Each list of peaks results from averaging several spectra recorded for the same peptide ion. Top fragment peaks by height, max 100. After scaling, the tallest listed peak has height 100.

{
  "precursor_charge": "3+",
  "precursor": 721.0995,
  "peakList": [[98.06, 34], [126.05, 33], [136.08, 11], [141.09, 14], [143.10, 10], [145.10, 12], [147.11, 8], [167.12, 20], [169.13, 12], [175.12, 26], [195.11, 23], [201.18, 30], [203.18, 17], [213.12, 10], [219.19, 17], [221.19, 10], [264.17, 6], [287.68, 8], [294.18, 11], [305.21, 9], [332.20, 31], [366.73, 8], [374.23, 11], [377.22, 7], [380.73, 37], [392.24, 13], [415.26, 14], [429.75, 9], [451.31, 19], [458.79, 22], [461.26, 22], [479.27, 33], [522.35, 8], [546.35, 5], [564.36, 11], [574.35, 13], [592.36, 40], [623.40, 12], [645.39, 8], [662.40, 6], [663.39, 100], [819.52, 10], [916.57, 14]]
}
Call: (+304.21)-SSIAPPPPPPPPVTAK(+304.21)
Confidence: 99%
PTMs: an iTRAQ 8-plex tag on the N-terminus and an iTRAQ 8-plex tag on K16 | Molecular formula: C87[13C]14H165N23[15N]2O26 | Calculated monoisotopic mass: 2160.2768 Da | Intensity explained: 50% | Bond coverage: 9 of 15 | From protein: Dihydrolipoyllysine-residue acetyltransferase component 4 of pyruvate dehydrogenase complex, chloroplastic (LTA2, Q9SQI8) | Protein positions: 231-246 | Species: Arabidopsis thaliana | Order taken from the database: P12-V13
Peak assignments: int PP-CO (167.12); int PP (195.11); int PPV (294.18); cleaved tag (305.21); b1 (392.24); y1 (451.31); y6 2+ (458.79); b2-H2O (461.26); b2 (479.27); y2 (522.35); a3 (564.36); b3-H2O (574.35); b3 (592.36); y3 (623.40); b4-H2O (645.39); b4 (663.39); y5 (819.52); y6 (916.57)

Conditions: Material from Arabidopsis thaliana was analysed. Method used for fragmentation: HCD.